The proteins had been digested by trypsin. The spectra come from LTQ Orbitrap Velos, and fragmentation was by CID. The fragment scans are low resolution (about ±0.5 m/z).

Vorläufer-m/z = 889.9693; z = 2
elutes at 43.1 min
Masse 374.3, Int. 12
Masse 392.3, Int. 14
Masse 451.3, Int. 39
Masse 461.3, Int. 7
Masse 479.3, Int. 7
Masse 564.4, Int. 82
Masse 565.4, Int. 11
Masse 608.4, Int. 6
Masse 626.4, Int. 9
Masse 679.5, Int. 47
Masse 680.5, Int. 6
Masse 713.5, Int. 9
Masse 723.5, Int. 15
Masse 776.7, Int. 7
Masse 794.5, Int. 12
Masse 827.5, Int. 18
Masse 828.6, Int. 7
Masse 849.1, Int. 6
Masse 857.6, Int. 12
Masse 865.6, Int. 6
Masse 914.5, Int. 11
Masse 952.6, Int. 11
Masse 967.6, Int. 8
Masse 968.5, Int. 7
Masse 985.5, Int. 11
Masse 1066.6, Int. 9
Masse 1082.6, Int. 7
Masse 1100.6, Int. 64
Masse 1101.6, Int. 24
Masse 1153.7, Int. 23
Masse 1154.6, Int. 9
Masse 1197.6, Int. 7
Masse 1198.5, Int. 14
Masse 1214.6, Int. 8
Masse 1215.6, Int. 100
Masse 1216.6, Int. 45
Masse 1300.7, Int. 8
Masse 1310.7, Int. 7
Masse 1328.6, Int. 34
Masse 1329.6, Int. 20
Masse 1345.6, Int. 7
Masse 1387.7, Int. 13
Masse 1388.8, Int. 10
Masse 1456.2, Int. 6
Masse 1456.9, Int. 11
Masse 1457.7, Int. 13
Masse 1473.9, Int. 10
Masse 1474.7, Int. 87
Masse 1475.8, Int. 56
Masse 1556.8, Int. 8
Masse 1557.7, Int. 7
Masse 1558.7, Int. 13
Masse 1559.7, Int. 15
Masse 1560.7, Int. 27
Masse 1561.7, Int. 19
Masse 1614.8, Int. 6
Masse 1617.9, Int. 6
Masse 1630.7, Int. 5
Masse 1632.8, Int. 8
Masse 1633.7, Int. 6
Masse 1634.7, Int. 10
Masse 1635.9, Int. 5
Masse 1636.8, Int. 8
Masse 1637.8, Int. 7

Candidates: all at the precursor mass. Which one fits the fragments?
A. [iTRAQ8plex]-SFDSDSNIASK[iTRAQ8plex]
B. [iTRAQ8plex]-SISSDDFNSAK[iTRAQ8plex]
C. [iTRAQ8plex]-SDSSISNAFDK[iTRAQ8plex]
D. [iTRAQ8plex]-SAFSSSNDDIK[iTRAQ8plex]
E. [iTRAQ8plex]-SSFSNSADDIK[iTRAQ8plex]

Chosen: E ([iTRAQ8plex]-SSFSNSADDIK[iTRAQ8plex]). How many b and y ions does each candidate match? 4 for A, 9 for B, 8 for C, 11 for D and 20 for E.

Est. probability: 0.99
Ion assignments:
mz,ion
564.4,y2 +IK[iTRAQ8plex]
679.5,y3 +D
794.5,y4 +D
865.6,y5 +A
952.6,y6 +S
1066.6,y7 +N
1153.7,y8 +S
1387.7,y10 +SF
392.3,b1 +[iTRAQ8plex]-S
479.3,b2 +S
626.4,b3 +F
713.5,b4 +S
827.5,b5 +N
914.5,b6 +S
985.5,b7 +A
1100.6,b8 +D
1215.6,b9 +D
1328.6,b10 +I
461.3,b2-H2O
608.4,b3-H2O
967.6,b7-H2O
1082.6,b8-H2O
1197.6,b9-H2O
1198.5,b9-NH3
1310.7,b10-H2O
451.3,y1 or a2
565.4,y2 isotope
680.5,y3 isotope
828.6,b5 isotope
1101.6,b8 isotope
1154.6,y8 isotope
1216.6,b9 isotope
1329.6,b10 isotope
1388.8,y10 isotope